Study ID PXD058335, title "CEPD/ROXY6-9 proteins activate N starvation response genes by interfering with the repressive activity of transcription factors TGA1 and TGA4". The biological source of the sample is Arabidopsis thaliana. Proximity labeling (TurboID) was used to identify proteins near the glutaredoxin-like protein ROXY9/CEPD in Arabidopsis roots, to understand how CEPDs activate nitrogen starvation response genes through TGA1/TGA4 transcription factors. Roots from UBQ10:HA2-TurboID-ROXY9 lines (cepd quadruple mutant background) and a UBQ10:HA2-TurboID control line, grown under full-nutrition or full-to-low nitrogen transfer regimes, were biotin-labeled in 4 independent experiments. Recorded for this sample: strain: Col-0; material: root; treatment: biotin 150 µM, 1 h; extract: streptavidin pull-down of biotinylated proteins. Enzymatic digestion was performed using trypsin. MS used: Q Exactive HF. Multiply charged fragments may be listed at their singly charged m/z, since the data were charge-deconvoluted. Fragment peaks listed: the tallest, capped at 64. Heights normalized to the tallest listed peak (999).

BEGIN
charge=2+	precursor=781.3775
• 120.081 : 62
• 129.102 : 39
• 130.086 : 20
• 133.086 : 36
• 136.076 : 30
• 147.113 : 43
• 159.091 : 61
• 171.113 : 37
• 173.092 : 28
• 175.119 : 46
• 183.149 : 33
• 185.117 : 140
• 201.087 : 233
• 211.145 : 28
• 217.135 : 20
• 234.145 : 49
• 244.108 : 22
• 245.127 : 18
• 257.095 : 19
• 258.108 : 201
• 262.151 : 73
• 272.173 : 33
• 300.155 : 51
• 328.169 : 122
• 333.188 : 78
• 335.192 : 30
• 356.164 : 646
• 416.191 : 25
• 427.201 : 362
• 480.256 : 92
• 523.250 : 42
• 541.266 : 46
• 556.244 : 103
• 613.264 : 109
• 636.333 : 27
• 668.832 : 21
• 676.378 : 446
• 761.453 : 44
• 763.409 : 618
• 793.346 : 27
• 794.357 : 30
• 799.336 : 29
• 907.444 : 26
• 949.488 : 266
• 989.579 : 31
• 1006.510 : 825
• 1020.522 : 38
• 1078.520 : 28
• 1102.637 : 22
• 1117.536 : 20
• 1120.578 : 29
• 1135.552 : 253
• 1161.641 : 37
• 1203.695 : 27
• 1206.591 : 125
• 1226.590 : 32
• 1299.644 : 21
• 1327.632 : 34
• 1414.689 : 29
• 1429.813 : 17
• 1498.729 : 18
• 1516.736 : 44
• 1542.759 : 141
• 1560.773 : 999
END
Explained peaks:
ion	m/z
F immonium	120.081
W immonium	159.091
int. VA	171.113
int. AE-CO	173.092
y(1)	175.119
int. AE	201.087
int. GW	244.108
y(2)-NH3	245.127
b(2)	257.095
int. AEG	258.108
y(2)	262.151
int. VAE	300.155
a(3)	328.169
y(3)	333.188
b(3)	356.164
b(4)	427.201
y(4)	480.256
b(5)	556.244
b(6)	613.264
y(6)	676.378
y(7)	763.409
b(7)	799.336
y(8)	949.488
y(9)	1006.510
y(10)-H2O	1117.536
y(10)	1135.552
y(11)	1206.591
Top candidate: C(pyrocam)LVAEGWSPVFASR
Match probability: 75%
Observed mass: 1560.740 Da